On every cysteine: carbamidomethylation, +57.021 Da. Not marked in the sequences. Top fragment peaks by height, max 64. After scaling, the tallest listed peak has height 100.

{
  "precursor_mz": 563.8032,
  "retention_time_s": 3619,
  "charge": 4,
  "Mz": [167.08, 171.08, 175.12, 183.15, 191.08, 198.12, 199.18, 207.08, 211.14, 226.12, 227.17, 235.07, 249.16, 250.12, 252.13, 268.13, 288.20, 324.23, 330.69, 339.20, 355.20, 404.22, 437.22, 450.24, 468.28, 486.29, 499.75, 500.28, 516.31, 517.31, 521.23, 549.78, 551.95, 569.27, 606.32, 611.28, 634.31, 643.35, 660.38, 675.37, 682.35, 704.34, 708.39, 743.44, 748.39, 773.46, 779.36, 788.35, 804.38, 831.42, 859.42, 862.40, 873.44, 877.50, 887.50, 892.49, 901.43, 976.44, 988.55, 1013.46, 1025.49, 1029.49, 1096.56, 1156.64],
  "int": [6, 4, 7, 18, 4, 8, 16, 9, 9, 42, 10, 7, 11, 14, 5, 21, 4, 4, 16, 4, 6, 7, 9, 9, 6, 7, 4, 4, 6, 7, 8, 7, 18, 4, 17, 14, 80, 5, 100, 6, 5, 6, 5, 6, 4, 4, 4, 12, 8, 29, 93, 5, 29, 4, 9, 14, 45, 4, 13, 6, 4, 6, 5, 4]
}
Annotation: 175.12 [y1+] | 450.24 [y3+] | 660.38 [y5+] | 330.69 [y5++] | 773.46 [y6+] | 887.50 [y7+] | 988.55 [y8+] | 1156.64 [y10+] | 227.17 [b2+] | 486.29 [b5+] | 1096.56 [b11+] | 643.35 [y5-NH3+] | 468.28 [b5-H2O+] | 199.18 [a2+] | 324.23 [internal IPL] | 339.20 [internal PLQ] | 611.28 [internal PPSSQN]
Candidate: LLSATPPSSQNPATNIPLQFR
Confidence in the match: probable, 90%
Other possibilities: -
Calculated mass: 2251.1961 Da
Share of listed intensity explained: 27%
Cleavages seen: 9 of 20
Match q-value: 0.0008
Protein's organism: Mus musculus
Order not shown by the fragments: S3-T5, P6-N11, P12-A13, P17-L18, Q19-F20

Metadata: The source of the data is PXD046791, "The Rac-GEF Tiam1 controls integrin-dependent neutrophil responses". This one is from Mus musculus. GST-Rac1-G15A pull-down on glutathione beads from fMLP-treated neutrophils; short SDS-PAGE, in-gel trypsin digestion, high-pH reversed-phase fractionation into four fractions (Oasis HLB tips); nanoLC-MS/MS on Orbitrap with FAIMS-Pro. Conditions of this sample: material: neutrophils; treatment: fMLP; bait GST-Rac1-G15A; extract: GST-Rac1-G15A pull-down, high-pH reversed-phase fractions. Digested with trypsin. Instrument: Orbitrap Fusion Lumos (fragmentation by HCD).